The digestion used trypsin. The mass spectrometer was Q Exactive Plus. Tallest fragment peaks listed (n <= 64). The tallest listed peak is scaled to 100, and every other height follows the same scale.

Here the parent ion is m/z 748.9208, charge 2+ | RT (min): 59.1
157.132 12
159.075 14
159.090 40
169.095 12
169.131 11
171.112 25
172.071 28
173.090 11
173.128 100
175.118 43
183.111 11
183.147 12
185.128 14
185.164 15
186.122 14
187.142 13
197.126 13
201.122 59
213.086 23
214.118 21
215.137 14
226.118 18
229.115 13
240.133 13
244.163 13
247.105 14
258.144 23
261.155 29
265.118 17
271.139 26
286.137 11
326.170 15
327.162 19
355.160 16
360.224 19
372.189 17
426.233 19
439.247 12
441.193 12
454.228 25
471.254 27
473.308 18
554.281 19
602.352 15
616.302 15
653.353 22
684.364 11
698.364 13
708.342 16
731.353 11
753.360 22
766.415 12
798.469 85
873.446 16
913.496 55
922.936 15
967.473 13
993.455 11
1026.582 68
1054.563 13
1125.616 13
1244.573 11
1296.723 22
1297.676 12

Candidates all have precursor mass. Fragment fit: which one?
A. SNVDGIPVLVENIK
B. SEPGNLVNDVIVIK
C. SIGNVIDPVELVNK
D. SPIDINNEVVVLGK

Candidate C. b and y ion matches: 1 for A, 0 for B, 12 for C and 0 for D.

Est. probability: 99%
Marked peaks: {"int. IG": 171.112, "int. GN": 172.071, "a2": 173.128, "b2-H2O": 183.111, "int. NV-CO": 186.122, "b2": 201.122, "int. DP": 213.086, "int. NV": 214.118, "b3-H2O": 240.133, "b3": 258.144, "y2": 261.155, "int. GNV": 271.139, "int. IDP": 326.170, "b4-NH3": 355.160, "y3": 360.224, "b4": 372.189, "b5-NH3": 454.228, "b5": 471.254, "y4": 473.308, "y5": 602.352, "y7": 798.469, "y8": 913.496, "y9": 1026.582, "y12": 1296.723}